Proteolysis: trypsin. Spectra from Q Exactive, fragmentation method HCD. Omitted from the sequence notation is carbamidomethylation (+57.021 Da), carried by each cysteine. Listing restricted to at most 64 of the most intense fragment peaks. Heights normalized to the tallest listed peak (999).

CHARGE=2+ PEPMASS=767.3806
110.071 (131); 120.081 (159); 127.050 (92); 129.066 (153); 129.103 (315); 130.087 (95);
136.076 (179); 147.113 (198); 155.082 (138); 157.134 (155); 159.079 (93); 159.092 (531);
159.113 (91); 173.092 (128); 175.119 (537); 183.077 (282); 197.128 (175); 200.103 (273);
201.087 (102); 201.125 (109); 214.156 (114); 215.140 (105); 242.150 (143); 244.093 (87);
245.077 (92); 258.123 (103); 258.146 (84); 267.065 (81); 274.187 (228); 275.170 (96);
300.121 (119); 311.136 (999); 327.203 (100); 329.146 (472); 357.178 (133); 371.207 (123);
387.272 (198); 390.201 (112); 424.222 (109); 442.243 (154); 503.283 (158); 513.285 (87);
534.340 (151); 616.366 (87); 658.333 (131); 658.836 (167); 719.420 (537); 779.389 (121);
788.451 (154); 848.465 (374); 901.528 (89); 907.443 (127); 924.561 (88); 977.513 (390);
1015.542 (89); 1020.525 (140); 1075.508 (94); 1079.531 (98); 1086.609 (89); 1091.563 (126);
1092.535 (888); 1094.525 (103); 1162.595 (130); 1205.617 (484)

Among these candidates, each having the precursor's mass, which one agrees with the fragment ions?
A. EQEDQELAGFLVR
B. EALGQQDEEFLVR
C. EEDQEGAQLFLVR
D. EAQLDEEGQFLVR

Pick D, EAQLDEEGQFLVR.

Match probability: 99%
Assignments: 120.081 imm F, 173.092 a2, 175.119 y1, 183.077 b2-H2O, 200.103 internal-AQ, 201.087 b2, 214.156 internal-QL-CO, 242.150 internal-QL, 245.077 internal-DE, 274.187 y2, 311.136 b3-H2O, 329.146 b3, 357.178 internal-QLD, 387.272 y3, 424.222 b4-H2O, 534.340 y4, 658.333 y11-H2O(2+), 658.836 y11-H2O(2+)+i, 719.420 y6, 848.465 y7, 977.513 y8, 1075.508 y9-NH3, 1092.535 y9, 1205.617 y10
Another precursor seems to contribute: GSEGDGQITAILDQK (2+), giving 147.113 y1, 275.170 y2, 390.201 y3, 503.283 y4, 616.366 y5, 788.451 y7, 1086.609 y10